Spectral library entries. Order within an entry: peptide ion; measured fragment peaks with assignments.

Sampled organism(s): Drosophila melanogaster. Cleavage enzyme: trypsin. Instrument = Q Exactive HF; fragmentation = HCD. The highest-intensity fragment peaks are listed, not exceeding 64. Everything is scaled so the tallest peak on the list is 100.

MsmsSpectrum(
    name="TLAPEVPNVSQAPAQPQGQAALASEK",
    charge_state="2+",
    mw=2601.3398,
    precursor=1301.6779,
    peaks={187.144: (6, "a2"), 212.102: (10, "PN internal"), 215.140: (6, "b2"), 227.102: (38, "PE internal"), 244.129: 11, 274.257: 4, 298.142: (7, "APE internal"), 298.174: 7, 311.171: (16, "VPN internal"), 326.171: (43, "PEV internal"), 363.187: (13, "y3"), 397.210: (11, "APEV internal"), 398.203: (3, "PNVS internal"), 409.208: 6, 423.895: 6, 423.962: 3, 434.224: (16, "y4"), 494.262: (5, "b5-H2O"), 512.271: (5, "b5"), 526.263: (4, "PNVSQ internal"), 540.303: 5, 547.309: (12, "y5"), 579.300: 5, 580.270: 5, 583.348: (6, "a6"), 593.326: (13, "b6-H2O"), 597.303: (22, "PNVSQA internal"), 611.341: (17, "b6"), 618.342: (10, "y6"), 636.336: (12, "PEVPNV internal"), 689.383: (15, "y7"), 707.359: 4, 760.834: 4, 817.437: (3, "y8"), 849.412: 4, 874.462: (14, "y9"), 893.456: 12, 922.465: 12, 971.496: 3, 996.513: (18, "y20²⁺"), 1033.550: 5, 1081.564: (4, "y11-H2O"), 1099.574: (90, "y11"), 1101.569: (5, "y22-H2O²⁺"), 1159.091: (4, "y23²⁺"), 1159.572: 8, 1210.603: (4, "y12-NH3"), 1218.599: 10, 1227.632: (4, "y12"), 1260.632: 28, 1298.674: (5, "y13"), 1377.708: (5, "y14-H2O"), 1395.728: (100, "y14"), 1466.757: (29, "y15"), 1558.810: 4, 1577.817: 4, 1664.858: 3, 1681.863: (28, "y17"), 1683.833: 4, 1695.514: 15, 1975.008: (6, "y20-NH3"), 1975.958: 5, 1992.038: 58, 1993.997: 24}
)
ID confidence: very strong, 99%

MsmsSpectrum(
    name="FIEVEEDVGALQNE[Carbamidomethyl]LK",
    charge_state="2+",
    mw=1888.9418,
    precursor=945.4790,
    peaks={147.113: (15, "y1"), 154.326: 3, 157.134: 6, 160.544: 4, 164.745: 4, 175.120: 4, 183.113: 8, 185.165: 3, 201.122: (18, "EV-CO internal"), 211.108: (4, "EV-H2O internal"), 213.087: 4, 229.118: (15, "EV internal"), 231.379: 3, 233.165: (100, "a2"), 243.133: (7, "IE internal"), 259.092: (6, "EE internal"), 260.197: (6, "y2"), 261.159: (57, "b2"), 274.382: 7, 301.115: (6, "NE[Carbamidomethyl] internal"), 302.741: 4, 302.775: 16, 312.152: 4, 340.152: (7, "EVE-H2O internal"), 356.109: (6, "EED-H2O internal"), 358.159: (7, "EVE internal"), 372.192: (4, "b3-H2O"), 374.121: (5, "EED internal"), 390.202: (74, "b3"), 446.266: (6, "y3"), 461.273: (4, "a4"), 471.241: (4, "IEVE internal"), 473.187: (5, "VEED internal"), 489.274: (6, "b4"), 542.263: 5, 560.306: (31, "y4"), 569.218: 5, 585.298: 15, 604.308: 4, 671.335: (8, "y5-NH3"), 688.367: (28, "y5"), 760.133: 6, 775.404: 5, 801.442: (30, "y6"), 803.448: 4, 844.404: 21, 862.393: (6, "b7"), 872.482: (25, "y7"), 912.483: (7, "y8-NH3"), 929.505: (93, "y8"), 1028.570: (33, "y9"), 1047.527: 14, 1048.566: 4, 1116.654: 5, 1143.607: (32, "y10"), 1157.557: 5, 1254.605: 5, 1272.641: (33, "y11"), 1365.641: 5, 1366.643: 5, 1384.672: (5, "y12-NH3"), 1401.691: (40, "y12"), 1500.745: (17, "y13"), 1629.787: (19, "y14")}
)
ID confidence: strong, 90%

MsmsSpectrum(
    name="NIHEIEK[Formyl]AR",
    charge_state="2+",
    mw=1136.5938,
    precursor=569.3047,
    peaks={84.045: (2, "imm(E-H2O)"), 84.081: 3, 85.932: 3, 86.097: (22, "imm(L/I)"), 88.040: 3, 110.063: 2, 110.072: (78, "imm(H)"), 129.103: 4, 138.066: 3, 141.103: 5, 147.113: 4, 155.118: 8, 159.092: 5, 166.061: 4, 175.119: (13, "y1"), 183.113: 20, 200.140: (66, "a2"), 201.124: 5, 211.109: (4, "b2-NH3"), 219.133: 2, 219.159: 13, 228.135: (5, "b2"), 229.129: (3, "y2-NH3"), 231.061: 5, 233.136: 3, 239.114: (9, "HE-CO internal"), 246.156: (3, "y2"), 249.099: (6, "HE-H2O internal"), 251.150: (5, "IH internal"), 261.133: 3, 262.139: 5, 267.109: (26, "HE internal"), 273.135: 5, 279.146: 3, 330.157: 6, 347.183: (22, "b3-H2O"), 348.168: (5, "b3-NH3"), 362.182: (3, "IHE-H2O internal"), 365.194: (21, "b3"), 377.167: 3, 380.194: (4, "IHE internal"), 390.177: 2, 402.246: (11, "y3"), 408.187: 3, 437.731: 10, 446.736: 3, 455.741: (100, "y7²⁺"), 460.733: 5, 494.237: (10, "b4"), 512.285: (5, "y8²⁺"), 517.277: 15, 531.288: (25, "y4"), 543.274: 4, 551.788: 5, 552.281: 6, 560.791: (8, "precursor-NH3²⁺"), 644.373: (68, "y5"), 736.359: (4, "b6"), 755.405: (10, "y6-H2O"), 773.416: (90, "y6"), 783.398: 3, 893.451: (3, "y7-NH3"), 910.475: (59, "y7"), 910.680: 2}
)
ID confidence: strong, 90%